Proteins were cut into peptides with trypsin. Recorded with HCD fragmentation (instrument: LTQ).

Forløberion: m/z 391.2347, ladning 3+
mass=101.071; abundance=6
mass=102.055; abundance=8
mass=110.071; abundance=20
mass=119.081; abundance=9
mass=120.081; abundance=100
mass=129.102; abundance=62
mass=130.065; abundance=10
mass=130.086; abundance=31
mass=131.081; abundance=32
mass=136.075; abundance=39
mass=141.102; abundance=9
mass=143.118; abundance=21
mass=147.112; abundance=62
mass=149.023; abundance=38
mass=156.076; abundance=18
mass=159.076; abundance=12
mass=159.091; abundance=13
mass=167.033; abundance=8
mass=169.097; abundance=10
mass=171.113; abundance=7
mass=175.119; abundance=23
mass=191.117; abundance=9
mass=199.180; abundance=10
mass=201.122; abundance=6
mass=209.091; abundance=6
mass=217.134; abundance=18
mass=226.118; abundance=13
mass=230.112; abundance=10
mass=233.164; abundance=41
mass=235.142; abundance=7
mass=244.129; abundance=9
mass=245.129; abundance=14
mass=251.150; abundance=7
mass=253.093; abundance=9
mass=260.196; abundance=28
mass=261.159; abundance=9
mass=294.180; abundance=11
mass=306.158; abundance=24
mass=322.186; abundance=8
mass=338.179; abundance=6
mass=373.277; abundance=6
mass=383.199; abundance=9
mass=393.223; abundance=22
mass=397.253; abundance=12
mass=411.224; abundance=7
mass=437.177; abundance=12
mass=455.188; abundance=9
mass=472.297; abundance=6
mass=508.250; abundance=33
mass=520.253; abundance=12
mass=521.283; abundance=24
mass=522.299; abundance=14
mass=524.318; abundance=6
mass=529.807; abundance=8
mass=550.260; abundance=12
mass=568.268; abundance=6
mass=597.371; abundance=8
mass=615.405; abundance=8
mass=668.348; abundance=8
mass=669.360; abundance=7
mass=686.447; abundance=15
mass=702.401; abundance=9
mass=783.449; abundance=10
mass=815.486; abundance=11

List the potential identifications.
LDKLEEAIIK
How sure: 99%
Not ruled out: none in contention

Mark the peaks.
102.055: imm(E) | 129.102: y1-H2O | 130.086: y1-NH3 | 147.112: y1 | 201.122: a2 | 260.196: y2 | 373.277: y3 | 472.297: y8^2 | 529.807: y9^2 | 702.401: y6 | 815.486: y7